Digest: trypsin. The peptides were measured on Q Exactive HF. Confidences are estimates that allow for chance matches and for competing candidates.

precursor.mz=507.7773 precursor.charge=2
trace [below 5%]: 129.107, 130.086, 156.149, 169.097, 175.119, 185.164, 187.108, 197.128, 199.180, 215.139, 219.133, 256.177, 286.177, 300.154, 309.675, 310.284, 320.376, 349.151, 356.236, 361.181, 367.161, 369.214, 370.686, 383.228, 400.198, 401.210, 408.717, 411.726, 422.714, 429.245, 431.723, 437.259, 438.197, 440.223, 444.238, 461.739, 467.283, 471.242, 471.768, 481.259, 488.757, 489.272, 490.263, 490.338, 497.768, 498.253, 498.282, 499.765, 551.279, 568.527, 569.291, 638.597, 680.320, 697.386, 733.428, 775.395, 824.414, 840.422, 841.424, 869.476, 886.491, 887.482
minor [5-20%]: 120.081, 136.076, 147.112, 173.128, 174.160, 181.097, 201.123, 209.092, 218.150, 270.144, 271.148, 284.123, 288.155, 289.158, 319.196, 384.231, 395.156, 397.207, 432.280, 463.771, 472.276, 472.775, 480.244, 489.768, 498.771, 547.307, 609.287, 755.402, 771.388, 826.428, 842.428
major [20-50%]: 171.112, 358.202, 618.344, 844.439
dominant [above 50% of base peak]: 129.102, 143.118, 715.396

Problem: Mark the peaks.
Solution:
mz,ion
147.112,y1 +K
218.150,y2 +A
319.196,y3 +T
432.280,y4 +L
547.307,y5 +D
618.344,y6 +A
309.675,y6++
715.396,y7 +P
358.202,y7++
844.439,y8 +E
171.112,b2 +GI
300.154,b3 +E
397.207,b4 +P
129.102,y1-H2O
130.086,y1-NH3
201.123,y2-NH3
697.386,y7-H2O
826.428,y8-H2O
143.118,a2
369.214,a4
498.771,prec-H2O++
169.097,int(PA)
197.128,int(LT-H2O)
215.139,int(LT)
284.123,int(PAD)
286.177,int(LTA)
498.253,int(PADLT)
569.291,int(PADLTA)

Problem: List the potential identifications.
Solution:
- GIEPADLTAK, 99%

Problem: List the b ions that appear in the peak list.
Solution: b2, b3 and b4.

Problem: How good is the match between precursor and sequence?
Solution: The error is +0.7 ppm, given a calculated m/z of 507.7769.

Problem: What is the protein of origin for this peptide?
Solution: Dipeptidase PepV (pepV, A0A3M6KUD2, Lactiplantibacillus pentosus), residues 352 to 361 (other genes whose proteins hold it: 4).

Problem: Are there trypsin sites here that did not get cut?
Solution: No missed sites.